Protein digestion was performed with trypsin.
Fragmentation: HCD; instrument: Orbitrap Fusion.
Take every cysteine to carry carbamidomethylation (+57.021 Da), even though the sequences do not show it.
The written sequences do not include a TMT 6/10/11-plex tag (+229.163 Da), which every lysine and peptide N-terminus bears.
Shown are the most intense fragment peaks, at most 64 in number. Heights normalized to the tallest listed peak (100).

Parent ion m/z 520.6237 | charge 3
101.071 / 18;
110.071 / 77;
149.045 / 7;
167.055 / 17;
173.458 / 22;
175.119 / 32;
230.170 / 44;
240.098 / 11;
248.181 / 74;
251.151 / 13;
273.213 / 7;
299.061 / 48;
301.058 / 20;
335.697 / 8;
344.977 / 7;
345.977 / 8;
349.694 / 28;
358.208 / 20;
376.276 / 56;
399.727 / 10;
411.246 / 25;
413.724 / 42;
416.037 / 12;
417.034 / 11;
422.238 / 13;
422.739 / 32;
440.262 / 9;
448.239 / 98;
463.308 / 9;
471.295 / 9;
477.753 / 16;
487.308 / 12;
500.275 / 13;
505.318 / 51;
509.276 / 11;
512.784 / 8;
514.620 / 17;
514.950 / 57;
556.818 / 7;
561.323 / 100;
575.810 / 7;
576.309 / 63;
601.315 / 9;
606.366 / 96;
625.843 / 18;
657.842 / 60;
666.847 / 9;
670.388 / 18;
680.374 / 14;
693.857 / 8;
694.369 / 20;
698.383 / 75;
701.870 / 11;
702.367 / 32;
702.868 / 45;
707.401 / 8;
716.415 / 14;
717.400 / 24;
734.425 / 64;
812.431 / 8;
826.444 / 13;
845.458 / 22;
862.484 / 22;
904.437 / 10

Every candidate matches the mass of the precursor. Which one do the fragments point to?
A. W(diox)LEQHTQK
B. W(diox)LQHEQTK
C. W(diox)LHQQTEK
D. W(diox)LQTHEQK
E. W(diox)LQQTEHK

C, that is, W(diox)LHQQTEK.

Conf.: 90%
Ions assigned: 561.323 (b2), 448.239 (b1), 606.366 (y3), 110.071 (immonium H), 698.383 (b3), 734.425 (y4), 514.950 (precursor-NH3+++), 376.276 (y1), 505.318 (y2), 230.170 (intact tag), 413.724 (b4++), 422.739 (y5-H2O++), 349.694 (b3++), 717.400 (y4-NH3), 862.484 (y5), 845.458 (y5-NH3), 101.071 (immonium Q), 670.388 (a3), 514.620 (precursor-H2O+++), 477.753 (b5++), 680.374 (b3-H2O), 716.415 (y4-H2O), 500.275 (y6++), 251.151 (int(LH)), 826.444 (b4), 487.308 (y2-H2O), 556.818 (y7++)